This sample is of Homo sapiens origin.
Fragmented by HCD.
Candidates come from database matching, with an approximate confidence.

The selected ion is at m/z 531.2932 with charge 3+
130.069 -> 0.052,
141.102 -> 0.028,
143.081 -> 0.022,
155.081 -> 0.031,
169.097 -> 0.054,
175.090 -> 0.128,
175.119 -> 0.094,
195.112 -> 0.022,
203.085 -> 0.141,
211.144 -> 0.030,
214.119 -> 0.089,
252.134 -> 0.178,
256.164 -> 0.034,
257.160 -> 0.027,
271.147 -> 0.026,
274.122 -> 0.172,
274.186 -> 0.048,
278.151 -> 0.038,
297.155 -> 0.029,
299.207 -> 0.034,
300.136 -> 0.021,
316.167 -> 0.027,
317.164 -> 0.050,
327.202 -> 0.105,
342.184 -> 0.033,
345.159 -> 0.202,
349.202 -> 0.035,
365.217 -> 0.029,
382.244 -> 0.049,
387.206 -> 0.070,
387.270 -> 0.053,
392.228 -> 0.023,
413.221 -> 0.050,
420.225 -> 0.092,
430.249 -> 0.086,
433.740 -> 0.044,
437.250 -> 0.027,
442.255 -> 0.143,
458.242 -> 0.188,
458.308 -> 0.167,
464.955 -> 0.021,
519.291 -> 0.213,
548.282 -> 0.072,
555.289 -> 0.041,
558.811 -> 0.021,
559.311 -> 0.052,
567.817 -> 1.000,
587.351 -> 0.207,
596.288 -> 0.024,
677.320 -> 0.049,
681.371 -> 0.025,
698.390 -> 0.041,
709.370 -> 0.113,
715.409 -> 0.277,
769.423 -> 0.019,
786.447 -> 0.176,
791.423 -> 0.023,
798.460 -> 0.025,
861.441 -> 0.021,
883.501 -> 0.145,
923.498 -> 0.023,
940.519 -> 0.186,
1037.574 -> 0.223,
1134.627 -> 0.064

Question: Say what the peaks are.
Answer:
- y1, 175.119
- y2, 274.186
- y3, 387.270
- y4, 458.308
- y5, 587.351
- y6, 715.409
- y7, 786.447
- y8, 883.501
- y8^2, 442.255
- y9, 940.519
- y10, 1037.574
- y10^2, 519.291
- y11, 1134.627
- y11^2, 567.817
- b2, 203.085
- b3, 274.122
- b4, 345.159
- b5, 458.242
- b8, 709.370
- y2-NH3, 257.160
- y6-H2O^2, 349.202
- y7-NH3, 769.423
- y8-NH3^2, 433.740
- y9-NH3, 923.498
- y11-H2O^2, 558.811
- a2, 175.090
- a4, 317.164
- a5, 430.249
- a8, 681.371
- internal PA-CO, 141.102
- internal AA, 143.081
- internal PG, 155.081
- internal PA, 169.097
- internal PP, 195.112
- internal LP, 211.144
- internal AAA, 214.119
- internal PPG, 252.134
- internal AAL, 256.164
- internal PAQ, 297.155
- internal AAAL, 327.202
- internal LPPG, 365.217
- internal PPGPA, 420.225
- internal PPGPAQ, 548.282

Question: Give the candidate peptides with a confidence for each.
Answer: MAAALPPGPAQEAIVR (confidence 0.99)

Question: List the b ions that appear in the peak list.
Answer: b2, b3, b4, b5 and b8.

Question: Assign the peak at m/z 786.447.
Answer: The m/z 786.447 peak is y7, meaning the last 7 residues (AQEAIVR), charge 1+.

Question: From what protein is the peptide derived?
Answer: NF-kappa-B inhibitor delta (NFKBID, Q8NI38), residues 250 to 265.

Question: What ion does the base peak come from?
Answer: The ion y11^2 gives the peak at m/z 567.817; it corresponds to the last 11 residues (PPGPAQEAIVR), charge 2+.